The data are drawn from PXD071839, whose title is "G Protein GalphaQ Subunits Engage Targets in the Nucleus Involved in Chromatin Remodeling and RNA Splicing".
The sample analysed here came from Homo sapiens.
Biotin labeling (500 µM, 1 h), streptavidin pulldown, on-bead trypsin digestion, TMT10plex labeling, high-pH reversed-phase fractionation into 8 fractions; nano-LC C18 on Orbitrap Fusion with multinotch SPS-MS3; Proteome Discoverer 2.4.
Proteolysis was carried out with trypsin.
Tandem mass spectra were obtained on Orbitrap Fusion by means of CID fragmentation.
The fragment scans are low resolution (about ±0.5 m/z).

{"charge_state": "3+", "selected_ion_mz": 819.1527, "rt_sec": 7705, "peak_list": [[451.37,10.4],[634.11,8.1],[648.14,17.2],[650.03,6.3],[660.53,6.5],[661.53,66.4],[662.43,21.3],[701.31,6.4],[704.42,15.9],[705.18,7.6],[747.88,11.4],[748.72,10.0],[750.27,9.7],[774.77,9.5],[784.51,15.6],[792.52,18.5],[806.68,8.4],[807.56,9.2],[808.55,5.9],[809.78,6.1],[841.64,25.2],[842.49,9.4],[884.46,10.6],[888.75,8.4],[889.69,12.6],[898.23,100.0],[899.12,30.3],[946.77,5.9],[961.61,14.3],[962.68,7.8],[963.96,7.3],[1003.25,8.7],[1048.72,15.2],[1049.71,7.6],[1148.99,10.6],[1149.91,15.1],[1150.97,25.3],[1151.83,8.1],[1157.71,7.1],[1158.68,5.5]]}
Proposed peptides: {"[TMTpro]-NQLSTLPVHLC[Carbamidomethyl]NLPLK[TMTpro]": 0.99}
Modifications: a TMTpro tag on the N-terminus, carbamidomethylation on C11 and a TMTpro tag on K16; Theoretical neutral mass: 2454.4278 Da; Mass error: +3.5 ppm; Explained intensity: 61%; Protein: DISP complex protein LRCH3 (LRCH3, Q96II8); Residues: 138-153
Labelled peaks:
y1	451.37
b9(2+)	648.14
y8(2+)	650.03
b3	660.53
y3	661.53
y3 13C	662.43
b10(2+)	704.42
y10(2+)	747.88
b11(2+)	784.51
b12(2+)	841.64
y5	888.75
b13(2+)	898.23
b6	961.61
b6 13C	962.68
b15(2+)	1003.25
y6	1048.72
y6 13C	1049.71
b8	1157.71
b8 13C	1158.68